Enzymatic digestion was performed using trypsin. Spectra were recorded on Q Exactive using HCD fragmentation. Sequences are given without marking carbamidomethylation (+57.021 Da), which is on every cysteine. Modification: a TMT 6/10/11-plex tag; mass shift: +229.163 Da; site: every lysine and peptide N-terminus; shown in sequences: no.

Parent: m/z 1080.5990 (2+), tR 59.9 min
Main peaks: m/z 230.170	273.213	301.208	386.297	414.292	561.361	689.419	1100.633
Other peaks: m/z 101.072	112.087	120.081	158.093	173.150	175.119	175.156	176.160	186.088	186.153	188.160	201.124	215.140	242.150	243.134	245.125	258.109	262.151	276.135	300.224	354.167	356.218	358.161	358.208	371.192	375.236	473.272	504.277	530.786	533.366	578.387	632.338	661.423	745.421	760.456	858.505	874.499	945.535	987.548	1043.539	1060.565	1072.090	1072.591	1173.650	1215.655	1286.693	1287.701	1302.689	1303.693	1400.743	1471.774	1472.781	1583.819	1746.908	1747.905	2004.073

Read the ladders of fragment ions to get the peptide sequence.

The 2+ precursor at m/z 1080.5990 corresponds to a neutral mass of 2159.183 Da.

The y series is read from the C-terminus and starts from water plus a proton (19.018):
y1 175.119: +156.101 = R
y2 262.151: +87.032 = S
y3 375.236: +113.085 = L/I
y4 504.277: +129.041 = E
y5 632.338: +128.061 = Q
y6 745.421: +113.083 = L/I
y7 858.505: +113.084 = L/I
y8 987.548: +129.043 = E
y9 1100.633: +113.085 = L/I
y10 1215.655: +115.022 = D
y11 1286.693: +71.038 = A
y12 1400.743: +114.050 = N
y13 1471.774: +71.031 = A
y15 1746.908: +275.134 = maybe F + Q; order not shown
MH+ minus the last y ion: 413.28 = maybe A + L/I, after taking off the terminal +229.16; order not shown

Take a proton (1.007) as the start and read the b series from the N-terminus:
b1 301.208: +300.201 = A with the terminal +229.16
b2 414.292: +113.084 = L/I
b3 561.361: +147.069 = F
b4 689.419: +128.058 = Q
b5 760.456: +71.037 = A
b6 874.499: +114.043 = N
b7 945.535: +71.036 = A
b8 1060.565: +115.030 = D
b9 1173.650: +113.085 = L/I
b10 1302.689: +129.039 = E

The peptide assignment is AIFQANADLELLQELSR, for which the calculated mass is 2159.179 Da. The steps do not tell L from I, so the letters chosen there are not shown by the ladders.

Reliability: near certain
Fragment ions:
ion	m/z
imm(Q)	101.072
imm(R-NH3)	112.087
imm(F)	120.081
y_1-NH3	158.093
y_1	175.119
int AN	186.088
int LS	201.124
int LE-CO	215.140
tag ion	230.170
int LQ	242.150
int LE	243.134
y_2-NH3	245.125
int QE	258.109
y_2	262.151
a_1	273.213
int FQ	276.135
b_1	301.208
int LEL	356.218
int DLE	358.161
y_3-NH3	358.208
int LQE	371.192
y_3	375.236
a_2	386.297
b_2	414.292
y_4	504.277
a_3	533.366
b_3	561.361
y_5	632.338
a_4	661.423
b_4	689.419
y_6	745.421
b_5	760.456
y_7	858.505
b_6	874.499
b_7	945.535
y_8	987.548
b_8-NH3	1043.539
b_8	1060.565
prec-NH3++	1072.090
prec-NH3++ isotope	1072.591
y_9	1100.633
b_9	1173.650
y_10	1215.655
y_11	1286.693
y_11 isotope	1287.701
b_10	1302.689
b_10 isotope	1303.693
y_12	1400.743
y_13	1471.774
y_13 isotope	1472.781
y_15	1746.908
y_15 isotope	1747.905